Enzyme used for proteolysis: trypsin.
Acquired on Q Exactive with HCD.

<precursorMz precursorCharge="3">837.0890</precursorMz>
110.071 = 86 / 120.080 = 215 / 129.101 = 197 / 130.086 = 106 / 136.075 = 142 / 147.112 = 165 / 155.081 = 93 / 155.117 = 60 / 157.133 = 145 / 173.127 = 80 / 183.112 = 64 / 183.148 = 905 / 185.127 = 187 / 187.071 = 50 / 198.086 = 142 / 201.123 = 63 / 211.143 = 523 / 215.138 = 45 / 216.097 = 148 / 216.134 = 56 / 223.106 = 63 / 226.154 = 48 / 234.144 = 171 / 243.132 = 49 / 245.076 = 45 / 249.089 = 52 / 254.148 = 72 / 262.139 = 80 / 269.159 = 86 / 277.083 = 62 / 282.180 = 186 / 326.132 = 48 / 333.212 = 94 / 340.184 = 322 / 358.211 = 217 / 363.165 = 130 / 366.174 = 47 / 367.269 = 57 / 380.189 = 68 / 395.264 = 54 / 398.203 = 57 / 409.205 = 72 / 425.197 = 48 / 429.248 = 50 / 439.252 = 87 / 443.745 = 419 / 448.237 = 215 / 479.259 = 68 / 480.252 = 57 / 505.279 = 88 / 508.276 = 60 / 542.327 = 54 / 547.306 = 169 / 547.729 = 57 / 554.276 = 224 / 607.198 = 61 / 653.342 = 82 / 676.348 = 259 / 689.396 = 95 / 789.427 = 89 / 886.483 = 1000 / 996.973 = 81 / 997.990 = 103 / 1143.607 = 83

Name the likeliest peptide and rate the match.
IAPIFFNTM(ox)EDAGSLPIEVDVSK
Match confidence: confident, 99%
Runners-up: nothing close

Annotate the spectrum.
y8 at 886.48, internal PI-CO at 183.15, internal PI at 211.14, y8++ at 443.75, internal PIE at 340.18, y6 at 676.35, internal PIEVD at 554.28, internal PIF at 358.21, y4 at 448.24, imm. F at 120.08, y1-H2O at 129.10, b2 at 185.13, b3 at 282.18, y2 at 234.14, y5 at 547.31, y1 at 147.11, internal NT at 216.10, a2 at 157.13, internal NT-H2O at 198.09, internal FNT at 363.17, y1-NH3 at 130.09, b6 at 689.40, y3 at 333.21, y7 at 789.43, internal PIFF at 505.28, internal PIEV at 439.25, internal PIEVDV at 653.34, internal SL-CO at 173.13, internal SL-H2O at 183.11, internal SL at 201.12, internal M(ox)E at 277.08, a4 at 367.27, y2-H2O at 216.13, b5 at 542.33, b4 at 395.26, internal TM(ox) at 249.09, internal APIF at 429.25, internal DA at 187.07, internal IE at 243.13, internal IE-CO at 215.14, internal ED at 245.08

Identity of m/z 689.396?
Peak m/z 689.396 -> b6: the first 6 residues (IAPIFF), charge 1+.

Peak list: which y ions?
y1, y2, y3, y4, y5, y6, y7 and y8.